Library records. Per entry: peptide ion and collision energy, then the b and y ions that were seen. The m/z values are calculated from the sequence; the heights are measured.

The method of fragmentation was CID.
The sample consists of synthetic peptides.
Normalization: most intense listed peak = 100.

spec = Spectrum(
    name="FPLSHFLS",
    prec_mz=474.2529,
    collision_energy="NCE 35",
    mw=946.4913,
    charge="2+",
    peak_list=[(219.134, 7, "y2+"), (245.128, 9, "b2+"), (291.655, 2, "b5++"), (352.192, 4, "y6++"), (358.213, 3, "b3+"), (365.190, 22, "b6++"), (366.202, 3, "y3+"), (400.719, 43, "y7++"), (421.732, 100, "b7++"), (445.245, 2, "b4+"), (503.261, 2, "y4+"), (582.303, 11, "b5+"), (590.293, 9, "y5+"), (703.377, 22, "y6+"), (729.372, 21, "b6+"), (800.430, 7, "y7+"), (842.456, 10, "b7+")]
)

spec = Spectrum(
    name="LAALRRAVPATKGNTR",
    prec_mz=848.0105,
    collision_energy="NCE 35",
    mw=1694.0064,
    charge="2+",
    peak_list=[(525.351, 24, "b5+"), (575.326, 5, "y5+"), (585.839, 10, "y11++"), (624.899, 10, "b12++"), (663.889, 14, "y12++"), (676.374, 5, "y6+"), (681.452, 14, "b6+"), (710.431, 24, "b14++"), (720.431, 10, "y13++"), (747.411, 19, "y7+"), (752.489, 38, "b7+"), (755.950, 10, "y14++"), (760.955, 100, "b15++"), (791.468, 14, "y15++"), (851.557, 5, "b8+"), (943.532, 10, "y9+"), (1014.569, 57, "y10+"), (1120.695, 10, "b11+"), (1170.670, 24, "y11+"), (1248.790, 5, "b12+"), (1419.854, 10, "b14+"), (1520.902, 10, "b15+")]
)

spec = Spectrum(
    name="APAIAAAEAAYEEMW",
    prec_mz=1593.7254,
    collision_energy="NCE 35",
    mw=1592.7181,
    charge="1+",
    peak_list=[(495.293, 3, "b6+"), (566.330, 3, "b7+"), (695.372, 15, "b8+"), (766.409, 28, "b9+"), (837.446, 26, "b10+"), (1000.510, 26, "b11+"), (1028.403, 2, "y8+"), (1099.440, 2, "y9+"), (1129.552, 32, "b12+"), (1170.477, 2, "y10+"), (1241.514, 2, "y11+"), (1258.595, 66, "b13+"), (1354.598, 2, "y12+"), (1389.635, 100, "b14+")]
)